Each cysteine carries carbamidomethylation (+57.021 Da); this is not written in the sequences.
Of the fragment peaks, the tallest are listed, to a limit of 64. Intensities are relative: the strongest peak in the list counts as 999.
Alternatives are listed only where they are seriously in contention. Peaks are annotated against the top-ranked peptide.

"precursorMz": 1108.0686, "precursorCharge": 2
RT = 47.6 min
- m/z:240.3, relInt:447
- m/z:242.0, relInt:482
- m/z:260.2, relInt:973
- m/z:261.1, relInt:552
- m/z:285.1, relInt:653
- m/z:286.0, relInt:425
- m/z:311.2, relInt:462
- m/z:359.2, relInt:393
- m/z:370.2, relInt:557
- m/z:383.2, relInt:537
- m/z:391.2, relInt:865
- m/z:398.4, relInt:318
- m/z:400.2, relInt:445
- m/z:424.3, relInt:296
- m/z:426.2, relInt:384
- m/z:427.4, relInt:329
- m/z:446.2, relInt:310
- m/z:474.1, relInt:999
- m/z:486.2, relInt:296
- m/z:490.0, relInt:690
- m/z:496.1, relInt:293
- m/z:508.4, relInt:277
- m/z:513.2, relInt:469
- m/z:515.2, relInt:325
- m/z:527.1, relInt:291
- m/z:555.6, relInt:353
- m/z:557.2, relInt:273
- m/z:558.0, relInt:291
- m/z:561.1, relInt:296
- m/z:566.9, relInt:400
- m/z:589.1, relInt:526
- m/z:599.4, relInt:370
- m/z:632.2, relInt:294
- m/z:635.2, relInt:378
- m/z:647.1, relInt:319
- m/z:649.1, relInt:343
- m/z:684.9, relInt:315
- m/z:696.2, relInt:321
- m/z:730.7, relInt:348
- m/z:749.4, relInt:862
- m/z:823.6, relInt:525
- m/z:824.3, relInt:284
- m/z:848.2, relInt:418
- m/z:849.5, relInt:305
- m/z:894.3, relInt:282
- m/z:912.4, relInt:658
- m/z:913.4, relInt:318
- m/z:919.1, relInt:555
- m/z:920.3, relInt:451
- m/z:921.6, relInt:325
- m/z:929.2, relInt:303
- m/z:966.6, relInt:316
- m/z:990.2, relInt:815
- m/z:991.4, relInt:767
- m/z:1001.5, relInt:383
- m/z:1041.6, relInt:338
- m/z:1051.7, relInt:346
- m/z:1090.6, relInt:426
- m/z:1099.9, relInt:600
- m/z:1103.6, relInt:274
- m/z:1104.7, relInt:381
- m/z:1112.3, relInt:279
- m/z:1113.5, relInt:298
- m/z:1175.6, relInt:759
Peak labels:
mz,ion
260.2,y2 +LK
359.2,y3 +V
474.1,y4 +D
589.1,y5 +D
749.4,y6 +C
848.2,y7 +V
990.2,y9 +AA
1103.6,y10 +I
1051.7,y20 2+
285.1,b3 +LGN
398.4,b4 +L
513.2,b5 +D
912.4,b9
1041.6,b10 +E
1112.3,b11 +A
496.1,b5-NH3
696.2,b7-NH3
824.3,b8-NH3
894.3,b9-H2O
913.4,b9 isotope
Likeliest peptide: LGNLDAEKAEAIAAVCDDVLK
Conf.: 99%
Mods: only the fixed ones; Intensity explained: 35%; Bond coverage: 14 of 20; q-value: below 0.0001; Protein: Fumarate hydratase class II (fumC, P07343); Location: 61-81; Observed mass: 2214.123 Da

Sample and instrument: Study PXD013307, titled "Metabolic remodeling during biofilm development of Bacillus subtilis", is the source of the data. The material is from Bacillus subtilis subsp. subtilis NCIB 3610 = ATCC 6051 = DSM 10. Recorded for this sample: strain: NCIB 3610; material: pellicle biofilm cells; time: 28 h. The digestion used trypsin. Fragmentation by HCD. Expect fragment mass errors of up to 0.5 m/z.